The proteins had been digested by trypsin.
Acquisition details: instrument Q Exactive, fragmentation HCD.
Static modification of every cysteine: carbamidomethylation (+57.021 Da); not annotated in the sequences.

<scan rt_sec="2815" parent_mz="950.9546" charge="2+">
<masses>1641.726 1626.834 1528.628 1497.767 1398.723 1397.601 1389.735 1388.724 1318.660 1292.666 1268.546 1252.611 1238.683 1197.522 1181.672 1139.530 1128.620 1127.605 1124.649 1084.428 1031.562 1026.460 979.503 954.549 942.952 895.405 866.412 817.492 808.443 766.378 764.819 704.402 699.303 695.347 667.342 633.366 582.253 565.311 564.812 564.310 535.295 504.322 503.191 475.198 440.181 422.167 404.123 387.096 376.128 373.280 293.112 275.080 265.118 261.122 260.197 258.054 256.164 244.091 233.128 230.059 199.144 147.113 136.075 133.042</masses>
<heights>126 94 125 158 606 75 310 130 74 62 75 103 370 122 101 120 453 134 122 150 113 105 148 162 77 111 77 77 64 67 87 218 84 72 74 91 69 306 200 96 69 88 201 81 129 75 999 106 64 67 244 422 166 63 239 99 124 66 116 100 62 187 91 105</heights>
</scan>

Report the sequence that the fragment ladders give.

Taking the precursor at m/z 950.9546 with its charge of 2+, we get a neutral mass of 1899.895 Da.

y series read C-terminus first; origin at water plus a proton (19.018):
y1 147.113: +128.095 = K
y2 260.197: +113.084 = L/I
y3 373.280: +113.083 = L/I
y4 504.322: +131.042 = M
y5 633.366: +129.044 = E
y6 704.402: +71.036 = A
y7 817.492: +113.090 = L/I
y8 954.549: +137.057 = H
y10 1124.649: +170.100 = tentatively A + V, or G + L/I, order unknown
y11 1181.672: +57.023 = G
y12 1238.683: +57.011 = G
y13 1398.723: +160.040 = C(+57.02)
y15 1626.834: +228.111 = tentatively D + L/I, or E + V, or M + P, order unknown
Gap from the last y ion to MH+: 274.07 = tentatively C(+57.02) + N, order unknown

b ladder, starting at 1.007 for a proton, read from the N-terminus:
b2 275.080: +274.073 = tentatively C(+57.02) + N, order unknown
b3 404.123: +129.043 = E
b4 503.191: +99.068 = V
b? 1084.428: +581.237 = a gap (residues unknown)
b? 1197.522: +113.094 = L/I
b? 1268.546: +71.024 = A
b? 1397.601: +129.055 = E
b? 1528.628: +131.027 = M
b? 1641.726: +113.098 = L/I
Beyond the last b ion, up to the whole peptide (MH+, less water): 241.17 = tentatively K + L/I, order unknown

So far the sequence reads (274.073 Da)EVCGG(170.100 Da)HLAEMLLK, with masses in place of the unread parts. Leu and Ile weigh the same, so both are written L.

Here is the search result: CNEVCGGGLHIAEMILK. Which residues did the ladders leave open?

C(cam)N accounts for the 274.073 gap (calc. 274.074).
GL accounts for the 170.100 gap (calc. 170.106).
Its calculated mass is 1899.901 Da, and the precursor gives 1899.895.

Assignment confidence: 99%
Annotation:
133.042: a1
147.113: y1
244.091: NE internal
258.054: b2-NH3
260.197: y2
275.080: b2
373.280: y3
376.128: a3
387.096: b3-NH3
404.123: b3
475.198: a4
503.191: b4
504.322: y4
633.366: y5
699.303: b13++
704.402: y6
764.819: b14++
817.492: y7
954.549: y8
1084.428: b10
1124.649: y10
1181.672: y11
1197.522: b11
1238.683: y12
1268.546: b12
1397.601: b13
1398.723: y13
1528.628: b14
1626.834: y15
1641.726: b15